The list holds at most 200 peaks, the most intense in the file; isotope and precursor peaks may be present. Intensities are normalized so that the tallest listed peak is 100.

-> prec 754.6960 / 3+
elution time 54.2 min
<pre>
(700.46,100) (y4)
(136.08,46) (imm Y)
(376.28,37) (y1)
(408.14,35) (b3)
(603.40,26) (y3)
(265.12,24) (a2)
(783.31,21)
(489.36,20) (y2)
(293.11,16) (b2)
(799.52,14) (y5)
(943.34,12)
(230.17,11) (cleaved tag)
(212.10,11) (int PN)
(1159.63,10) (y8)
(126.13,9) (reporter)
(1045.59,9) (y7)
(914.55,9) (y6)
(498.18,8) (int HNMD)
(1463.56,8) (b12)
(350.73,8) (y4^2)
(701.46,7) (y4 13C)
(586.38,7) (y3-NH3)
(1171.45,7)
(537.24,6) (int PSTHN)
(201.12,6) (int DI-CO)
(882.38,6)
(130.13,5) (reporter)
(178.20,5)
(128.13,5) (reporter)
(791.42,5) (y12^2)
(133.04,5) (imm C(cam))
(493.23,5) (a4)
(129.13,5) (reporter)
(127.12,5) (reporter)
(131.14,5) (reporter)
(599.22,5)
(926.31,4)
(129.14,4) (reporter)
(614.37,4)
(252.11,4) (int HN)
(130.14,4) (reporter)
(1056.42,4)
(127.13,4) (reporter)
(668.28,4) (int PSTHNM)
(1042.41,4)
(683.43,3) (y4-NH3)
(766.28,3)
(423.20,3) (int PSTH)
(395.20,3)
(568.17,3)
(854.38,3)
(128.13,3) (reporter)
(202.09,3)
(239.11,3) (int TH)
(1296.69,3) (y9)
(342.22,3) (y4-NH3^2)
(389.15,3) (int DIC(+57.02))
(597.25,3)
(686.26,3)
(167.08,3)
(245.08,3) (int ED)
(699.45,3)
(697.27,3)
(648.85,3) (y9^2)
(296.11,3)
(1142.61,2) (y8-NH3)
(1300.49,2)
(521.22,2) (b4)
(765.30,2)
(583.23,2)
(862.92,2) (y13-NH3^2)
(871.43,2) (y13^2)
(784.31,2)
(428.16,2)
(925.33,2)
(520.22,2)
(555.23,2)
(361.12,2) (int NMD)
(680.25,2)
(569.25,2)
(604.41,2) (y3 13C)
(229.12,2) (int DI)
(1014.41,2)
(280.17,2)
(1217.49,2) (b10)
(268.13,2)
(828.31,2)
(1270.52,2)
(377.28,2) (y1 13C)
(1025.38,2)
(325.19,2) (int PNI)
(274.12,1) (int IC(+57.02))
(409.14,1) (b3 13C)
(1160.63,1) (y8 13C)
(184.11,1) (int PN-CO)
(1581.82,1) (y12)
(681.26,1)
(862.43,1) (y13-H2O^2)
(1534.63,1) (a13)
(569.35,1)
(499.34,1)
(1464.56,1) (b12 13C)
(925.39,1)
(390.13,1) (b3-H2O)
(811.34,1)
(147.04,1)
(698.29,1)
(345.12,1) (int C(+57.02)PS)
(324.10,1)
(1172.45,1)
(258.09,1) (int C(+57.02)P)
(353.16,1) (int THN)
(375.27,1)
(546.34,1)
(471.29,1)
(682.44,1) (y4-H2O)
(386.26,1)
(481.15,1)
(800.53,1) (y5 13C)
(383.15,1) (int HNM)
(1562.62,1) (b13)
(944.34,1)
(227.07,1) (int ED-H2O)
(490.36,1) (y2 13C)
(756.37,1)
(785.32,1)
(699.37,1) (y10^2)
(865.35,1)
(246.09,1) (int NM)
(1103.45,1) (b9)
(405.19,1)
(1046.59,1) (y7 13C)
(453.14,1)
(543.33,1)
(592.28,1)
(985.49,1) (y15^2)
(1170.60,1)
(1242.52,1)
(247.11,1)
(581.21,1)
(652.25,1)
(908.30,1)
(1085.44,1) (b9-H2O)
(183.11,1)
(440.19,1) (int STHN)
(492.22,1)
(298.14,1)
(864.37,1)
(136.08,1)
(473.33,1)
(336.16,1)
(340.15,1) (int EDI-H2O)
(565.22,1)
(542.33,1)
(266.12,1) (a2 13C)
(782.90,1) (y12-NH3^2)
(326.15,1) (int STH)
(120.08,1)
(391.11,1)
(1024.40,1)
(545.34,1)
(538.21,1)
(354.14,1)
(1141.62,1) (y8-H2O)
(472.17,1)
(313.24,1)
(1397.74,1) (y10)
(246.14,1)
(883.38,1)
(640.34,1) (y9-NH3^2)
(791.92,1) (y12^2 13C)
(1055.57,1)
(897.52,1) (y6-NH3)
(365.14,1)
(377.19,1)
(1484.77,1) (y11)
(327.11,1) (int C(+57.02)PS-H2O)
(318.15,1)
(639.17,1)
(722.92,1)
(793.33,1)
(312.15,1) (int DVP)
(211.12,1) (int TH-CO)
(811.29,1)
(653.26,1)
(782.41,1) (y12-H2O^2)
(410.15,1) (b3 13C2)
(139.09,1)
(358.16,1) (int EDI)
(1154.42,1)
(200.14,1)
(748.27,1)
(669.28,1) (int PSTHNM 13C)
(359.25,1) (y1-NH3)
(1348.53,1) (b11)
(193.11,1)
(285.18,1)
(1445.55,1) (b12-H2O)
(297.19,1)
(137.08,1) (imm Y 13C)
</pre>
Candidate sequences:
1) YEDIC(+57.02)PSTHNMDVPNIK(+229.16) (99%)
Modifications: carbamidomethylation on C5 and a TMT 6/10/11-plex tag on K17
Calculated mass: 2261.0659 Da
Precursor mass error: +0.1 ppm
Backbone bonds with an ion: 15 of 16
Neutral mass: 2261.066 Da
Stretches of unproven order: Y1-E2

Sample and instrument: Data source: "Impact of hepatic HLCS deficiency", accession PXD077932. Sample: Mus musculus. Liver lysed in 8 M urea/TEAB, digested with LysC and trypsin, TMT 10-plex labelled, basic pH reverse-phase fractionation into 24 fractions, each run 2 h on Easy nLC 1200 with Orbitrap Fusion Lumos, HCD MS2. Sample conditions: run type: fraction series; material: liver; genotype: Hlcs floxed; time: 24 h fasted; tmt mix: eGFP-injected control and iCre-injected Hlcs liver knockout; fraction: 20. Cleavage enzyme: trypsin. The spectra come from Orbitrap Fusion Lumos, and fragmentation was by HCD.